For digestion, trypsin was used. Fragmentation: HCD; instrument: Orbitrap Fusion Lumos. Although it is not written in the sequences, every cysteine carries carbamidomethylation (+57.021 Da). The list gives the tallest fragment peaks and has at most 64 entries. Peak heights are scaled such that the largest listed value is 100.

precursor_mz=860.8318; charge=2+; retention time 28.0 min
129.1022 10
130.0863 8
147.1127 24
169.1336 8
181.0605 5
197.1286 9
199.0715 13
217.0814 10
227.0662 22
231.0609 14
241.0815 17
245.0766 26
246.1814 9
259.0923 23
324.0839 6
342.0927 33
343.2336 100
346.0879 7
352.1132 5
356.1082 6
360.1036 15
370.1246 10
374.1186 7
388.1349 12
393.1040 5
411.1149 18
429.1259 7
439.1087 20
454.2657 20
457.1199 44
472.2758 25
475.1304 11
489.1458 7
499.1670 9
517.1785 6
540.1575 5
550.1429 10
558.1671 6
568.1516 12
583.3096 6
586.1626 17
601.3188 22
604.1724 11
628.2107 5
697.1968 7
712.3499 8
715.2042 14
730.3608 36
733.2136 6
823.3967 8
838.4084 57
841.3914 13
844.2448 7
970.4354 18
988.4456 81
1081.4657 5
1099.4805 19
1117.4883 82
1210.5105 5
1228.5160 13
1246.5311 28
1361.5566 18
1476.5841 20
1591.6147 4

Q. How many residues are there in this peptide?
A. Residues: 14.

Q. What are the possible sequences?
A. EDDDEEEEEEEPVK [secure, 99%]

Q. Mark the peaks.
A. y1-H2O (129.1022), y1-NH3 (130.0863), y1 (147.1127), internal PV-CO (169.1336), internal PV (197.1286), a2 (217.0814), b2-H2O (227.0662), internal DD (231.0609), internal EE-H2O (241.0815), b2 (245.0766), y2 (246.1814), internal EE (259.0923), b3-H2O (342.0927), y3 (343.2336), internal DDD (346.0879), internal DEE-H2O (356.1082), b3 (360.1036), internal EEE-H2O (370.1246), internal DEE (374.1186), internal EEE (388.1349), y4-H2O (454.2657), b4-H2O (457.1199), y4 (472.2758), b4 (475.1304), internal DDEE (489.1458), internal EEEE (517.1785), y5-H2O (583.3096), b5-H2O (586.1626), y5 (601.3188), b5 (604.1724), y6-H2O (712.3499), b6-H2O (715.2042), y6 (730.3608), b6 (733.2136), y7-H2O (841.3914), b7-H2O (844.2448), y8-H2O (970.4354), y8 (988.4456), y9-H2O (1099.4805), y9 (1117.4883), y10-H2O (1228.5160), y10 (1246.5311), y11 (1361.5566), y12 (1476.5841), y13 (1591.6147)

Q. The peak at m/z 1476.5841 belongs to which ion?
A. At m/z 1476.5841: y12, corresponding to the last 12 residues (DDEEEEEEEPVK), charge 1+.

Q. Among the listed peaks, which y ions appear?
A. y1, y2, y3, y4, y5, y6, y8, y9, y10, y11, y12 and y13.